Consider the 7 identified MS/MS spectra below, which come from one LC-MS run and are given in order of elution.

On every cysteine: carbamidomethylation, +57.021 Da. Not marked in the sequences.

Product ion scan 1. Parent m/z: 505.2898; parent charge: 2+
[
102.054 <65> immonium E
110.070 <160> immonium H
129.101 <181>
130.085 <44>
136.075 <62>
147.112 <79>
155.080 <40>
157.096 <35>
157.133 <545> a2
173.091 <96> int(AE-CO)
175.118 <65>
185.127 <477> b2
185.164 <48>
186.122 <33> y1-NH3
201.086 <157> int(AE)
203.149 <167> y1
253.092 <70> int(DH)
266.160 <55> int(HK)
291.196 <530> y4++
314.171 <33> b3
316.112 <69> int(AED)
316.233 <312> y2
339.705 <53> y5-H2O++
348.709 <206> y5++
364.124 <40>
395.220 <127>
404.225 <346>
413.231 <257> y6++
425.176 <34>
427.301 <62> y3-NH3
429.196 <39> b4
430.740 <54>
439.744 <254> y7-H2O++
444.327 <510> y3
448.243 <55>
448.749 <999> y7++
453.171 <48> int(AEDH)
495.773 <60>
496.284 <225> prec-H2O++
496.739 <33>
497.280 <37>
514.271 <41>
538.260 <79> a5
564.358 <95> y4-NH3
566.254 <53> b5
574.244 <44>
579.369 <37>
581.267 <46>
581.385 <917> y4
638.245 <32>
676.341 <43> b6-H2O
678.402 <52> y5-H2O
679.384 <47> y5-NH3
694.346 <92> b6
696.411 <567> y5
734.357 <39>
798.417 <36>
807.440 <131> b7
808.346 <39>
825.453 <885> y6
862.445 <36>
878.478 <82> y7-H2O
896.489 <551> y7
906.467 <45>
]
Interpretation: LAEDHKIR(me2)
Assignment confidence: probable

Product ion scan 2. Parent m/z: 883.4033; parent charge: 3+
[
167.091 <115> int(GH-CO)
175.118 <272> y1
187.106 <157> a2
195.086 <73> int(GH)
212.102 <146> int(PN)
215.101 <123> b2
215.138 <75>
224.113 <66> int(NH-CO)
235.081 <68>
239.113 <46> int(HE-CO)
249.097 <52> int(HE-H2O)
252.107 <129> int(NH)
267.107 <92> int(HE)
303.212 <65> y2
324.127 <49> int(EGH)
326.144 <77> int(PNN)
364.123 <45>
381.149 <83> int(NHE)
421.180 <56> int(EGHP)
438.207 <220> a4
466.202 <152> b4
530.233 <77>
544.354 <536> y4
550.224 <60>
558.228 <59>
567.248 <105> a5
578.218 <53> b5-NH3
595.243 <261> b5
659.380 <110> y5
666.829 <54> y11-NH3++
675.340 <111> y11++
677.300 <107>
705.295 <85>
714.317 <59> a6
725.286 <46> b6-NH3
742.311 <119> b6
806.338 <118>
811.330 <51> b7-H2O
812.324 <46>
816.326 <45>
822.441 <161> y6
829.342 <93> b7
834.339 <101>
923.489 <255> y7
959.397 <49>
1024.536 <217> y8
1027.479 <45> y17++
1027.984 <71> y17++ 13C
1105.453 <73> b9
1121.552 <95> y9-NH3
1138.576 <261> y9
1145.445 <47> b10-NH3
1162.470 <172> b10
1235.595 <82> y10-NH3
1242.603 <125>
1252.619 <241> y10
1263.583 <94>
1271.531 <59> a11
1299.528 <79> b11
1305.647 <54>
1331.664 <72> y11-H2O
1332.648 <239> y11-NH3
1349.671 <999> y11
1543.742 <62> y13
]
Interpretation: AE(me)NHEFSFEGHPNNTTYDQLKR
Assignment confidence: probable

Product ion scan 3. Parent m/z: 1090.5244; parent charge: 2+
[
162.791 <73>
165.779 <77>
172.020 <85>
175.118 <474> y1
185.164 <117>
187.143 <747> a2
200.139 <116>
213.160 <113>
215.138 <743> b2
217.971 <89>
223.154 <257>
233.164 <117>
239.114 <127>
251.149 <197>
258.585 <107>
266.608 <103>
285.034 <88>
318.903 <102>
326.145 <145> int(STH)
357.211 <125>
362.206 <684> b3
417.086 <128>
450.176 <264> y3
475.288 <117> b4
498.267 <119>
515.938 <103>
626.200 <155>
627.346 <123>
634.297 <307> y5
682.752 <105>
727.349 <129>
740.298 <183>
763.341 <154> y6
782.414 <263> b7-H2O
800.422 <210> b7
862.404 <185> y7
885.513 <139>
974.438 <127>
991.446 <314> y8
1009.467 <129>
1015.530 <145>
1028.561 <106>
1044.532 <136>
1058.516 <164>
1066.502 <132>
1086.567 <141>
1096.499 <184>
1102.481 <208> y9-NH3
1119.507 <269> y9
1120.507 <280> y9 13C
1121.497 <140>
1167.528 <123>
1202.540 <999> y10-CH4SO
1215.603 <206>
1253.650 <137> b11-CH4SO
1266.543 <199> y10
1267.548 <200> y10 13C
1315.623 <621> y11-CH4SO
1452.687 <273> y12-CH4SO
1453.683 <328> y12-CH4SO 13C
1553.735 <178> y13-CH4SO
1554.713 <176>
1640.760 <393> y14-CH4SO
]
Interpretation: TIFLSTHIM(ox)QEVEAICDR via the M+1 peak
Assignment confidence: secure

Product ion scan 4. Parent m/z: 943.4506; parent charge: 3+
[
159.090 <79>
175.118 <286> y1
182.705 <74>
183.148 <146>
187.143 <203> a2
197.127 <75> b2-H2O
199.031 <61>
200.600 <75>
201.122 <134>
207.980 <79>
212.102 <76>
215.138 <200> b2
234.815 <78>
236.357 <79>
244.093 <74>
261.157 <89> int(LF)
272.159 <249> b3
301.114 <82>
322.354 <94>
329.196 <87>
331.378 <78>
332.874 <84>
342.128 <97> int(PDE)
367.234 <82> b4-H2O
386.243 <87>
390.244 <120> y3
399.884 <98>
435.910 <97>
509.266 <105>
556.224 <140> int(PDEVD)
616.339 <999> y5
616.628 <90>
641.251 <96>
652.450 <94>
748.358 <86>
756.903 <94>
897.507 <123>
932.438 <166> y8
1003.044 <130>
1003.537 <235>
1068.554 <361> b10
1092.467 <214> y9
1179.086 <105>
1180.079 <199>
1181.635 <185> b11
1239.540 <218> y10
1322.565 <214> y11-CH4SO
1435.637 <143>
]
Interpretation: TLGLKPDEVDLFLM(ox)FCSNDPESKR via the M+1 peak
Assignment confidence: probable

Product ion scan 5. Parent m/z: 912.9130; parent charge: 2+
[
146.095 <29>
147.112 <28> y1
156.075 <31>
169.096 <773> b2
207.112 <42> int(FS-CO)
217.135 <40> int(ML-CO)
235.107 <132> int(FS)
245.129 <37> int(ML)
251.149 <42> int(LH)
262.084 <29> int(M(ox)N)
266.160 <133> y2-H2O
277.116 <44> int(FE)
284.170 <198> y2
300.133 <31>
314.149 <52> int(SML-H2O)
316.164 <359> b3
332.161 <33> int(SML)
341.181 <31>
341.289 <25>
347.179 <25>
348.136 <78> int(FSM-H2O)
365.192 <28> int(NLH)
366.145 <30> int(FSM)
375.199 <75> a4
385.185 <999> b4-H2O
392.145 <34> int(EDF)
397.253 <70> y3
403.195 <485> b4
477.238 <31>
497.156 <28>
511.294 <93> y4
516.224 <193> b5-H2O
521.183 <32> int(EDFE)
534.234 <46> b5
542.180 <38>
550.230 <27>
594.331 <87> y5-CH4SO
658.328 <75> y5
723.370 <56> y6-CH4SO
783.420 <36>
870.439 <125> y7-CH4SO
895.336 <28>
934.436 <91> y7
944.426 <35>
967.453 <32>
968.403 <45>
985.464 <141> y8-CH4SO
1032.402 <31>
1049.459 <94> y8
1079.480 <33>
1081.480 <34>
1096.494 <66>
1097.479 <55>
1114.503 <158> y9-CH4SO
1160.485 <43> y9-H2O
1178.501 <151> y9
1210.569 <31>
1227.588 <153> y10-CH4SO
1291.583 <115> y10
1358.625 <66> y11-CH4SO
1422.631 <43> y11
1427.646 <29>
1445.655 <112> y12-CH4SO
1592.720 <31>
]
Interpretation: (+26)-AAFSMLEDFEM(ox)NLHK
Assignment confidence: probable

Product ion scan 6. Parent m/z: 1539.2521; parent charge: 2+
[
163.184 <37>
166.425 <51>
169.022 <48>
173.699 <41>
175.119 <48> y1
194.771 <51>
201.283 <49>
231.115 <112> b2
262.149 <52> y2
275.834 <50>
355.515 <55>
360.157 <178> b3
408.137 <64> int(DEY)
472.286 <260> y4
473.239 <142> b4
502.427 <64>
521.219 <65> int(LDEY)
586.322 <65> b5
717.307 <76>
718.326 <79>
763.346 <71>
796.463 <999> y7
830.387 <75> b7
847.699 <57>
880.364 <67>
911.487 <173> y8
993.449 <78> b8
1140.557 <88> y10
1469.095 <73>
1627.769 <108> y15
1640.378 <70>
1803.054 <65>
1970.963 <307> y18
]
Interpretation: MVELLDEYIPFVTGSEINDDPLNPISR via the M+1 peak
Assignment confidence: secure

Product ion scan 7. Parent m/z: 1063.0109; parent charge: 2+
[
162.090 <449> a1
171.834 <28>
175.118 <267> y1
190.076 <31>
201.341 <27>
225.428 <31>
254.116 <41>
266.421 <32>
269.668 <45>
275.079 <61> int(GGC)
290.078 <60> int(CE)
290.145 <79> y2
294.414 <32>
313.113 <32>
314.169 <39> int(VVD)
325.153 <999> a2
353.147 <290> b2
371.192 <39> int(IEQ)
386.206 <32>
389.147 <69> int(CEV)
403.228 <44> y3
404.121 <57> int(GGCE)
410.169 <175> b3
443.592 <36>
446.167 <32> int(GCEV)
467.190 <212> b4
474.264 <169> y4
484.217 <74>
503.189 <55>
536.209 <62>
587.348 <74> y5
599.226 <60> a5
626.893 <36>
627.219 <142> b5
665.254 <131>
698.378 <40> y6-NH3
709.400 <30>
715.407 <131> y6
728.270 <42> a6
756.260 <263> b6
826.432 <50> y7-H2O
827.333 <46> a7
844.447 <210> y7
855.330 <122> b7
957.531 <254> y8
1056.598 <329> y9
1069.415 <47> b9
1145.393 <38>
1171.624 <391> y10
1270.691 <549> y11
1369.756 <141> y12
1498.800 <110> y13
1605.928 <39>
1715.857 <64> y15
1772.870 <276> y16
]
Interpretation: (+26)-YYGGCEVVDVIEQIAIDR
Assignment confidence: probable

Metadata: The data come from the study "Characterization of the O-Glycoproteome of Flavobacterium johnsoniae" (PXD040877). Sample source (organism): Flavobacterium johnsoniae UW101. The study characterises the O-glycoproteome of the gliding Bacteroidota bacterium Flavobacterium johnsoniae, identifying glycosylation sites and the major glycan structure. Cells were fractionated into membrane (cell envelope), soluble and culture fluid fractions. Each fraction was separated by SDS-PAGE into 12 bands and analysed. Recorded for this sample: strain: UW101; material: soluble fraction; extract: SDS-PAGE gel bands, trypsin digest. Enzyme: trypsin. The peptides were measured on Orbitrap Fusion Lumos.